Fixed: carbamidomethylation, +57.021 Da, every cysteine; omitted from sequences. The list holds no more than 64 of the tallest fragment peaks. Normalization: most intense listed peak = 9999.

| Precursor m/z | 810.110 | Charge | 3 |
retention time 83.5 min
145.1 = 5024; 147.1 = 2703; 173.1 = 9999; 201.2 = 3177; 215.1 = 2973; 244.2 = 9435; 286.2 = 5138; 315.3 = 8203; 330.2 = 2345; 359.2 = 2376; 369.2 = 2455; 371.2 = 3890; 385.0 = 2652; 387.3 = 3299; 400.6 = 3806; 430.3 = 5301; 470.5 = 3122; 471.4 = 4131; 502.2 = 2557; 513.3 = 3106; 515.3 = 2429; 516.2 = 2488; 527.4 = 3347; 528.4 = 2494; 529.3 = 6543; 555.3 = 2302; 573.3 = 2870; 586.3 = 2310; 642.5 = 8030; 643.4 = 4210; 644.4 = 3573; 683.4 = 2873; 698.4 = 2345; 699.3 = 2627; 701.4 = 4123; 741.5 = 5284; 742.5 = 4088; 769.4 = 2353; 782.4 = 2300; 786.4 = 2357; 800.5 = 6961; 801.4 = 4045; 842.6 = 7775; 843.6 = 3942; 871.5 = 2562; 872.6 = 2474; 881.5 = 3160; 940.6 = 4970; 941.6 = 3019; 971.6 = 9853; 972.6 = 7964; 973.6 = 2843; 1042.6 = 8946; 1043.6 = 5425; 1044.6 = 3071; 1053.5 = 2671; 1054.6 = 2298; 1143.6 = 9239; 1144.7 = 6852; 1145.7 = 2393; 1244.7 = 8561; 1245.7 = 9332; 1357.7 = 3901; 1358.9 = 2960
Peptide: TAITDAAGVASLLTTAETVIVDAPK, 99%
Source protein: Heat shock protein 60 (A0A913XXE1)
Taxon: Exaiptasia diaphana
Measured neutral mass: 2427.308 Da
Peak assignments:
y1 147.1
y2 244.2
y3 315.3
y4 430.3
y5 529.3
y6 642.5
y7 741.5
y8 842.6
y9 971.6
y10 1042.6
y11 1143.6
y12 1244.7
y13 1357.7
b2 173.1
b3 286.2
b4 387.3
b5 502.2
b6 573.3
b8 701.4
b9 800.5
b10 871.5
b4-H2O 369.2
b6-H2O 555.3
b8-H2O 683.4
b9-H2O 782.4
b11-H2O 940.6
b12-H2O 1053.5
b12-H2O++ 527.4
a2 145.1
a4 359.2
b9 isotope 801.4
y8 isotope 843.6
b11-H2O isotope 941.6
y10 isotope 1043.6
y11 isotope 1144.7
y13 isotope 1358.9

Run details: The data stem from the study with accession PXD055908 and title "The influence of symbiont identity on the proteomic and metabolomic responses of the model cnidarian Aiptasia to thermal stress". This sample is of Exaiptasia diaphana origin. Conditions of this sample: material: host tissue fraction (symbionts removed). Protease: trypsin. Fragmentation: HCD; instrument: Orbitrap Fusion Lumos. Fragment m/z values are accurate only to about 0.5.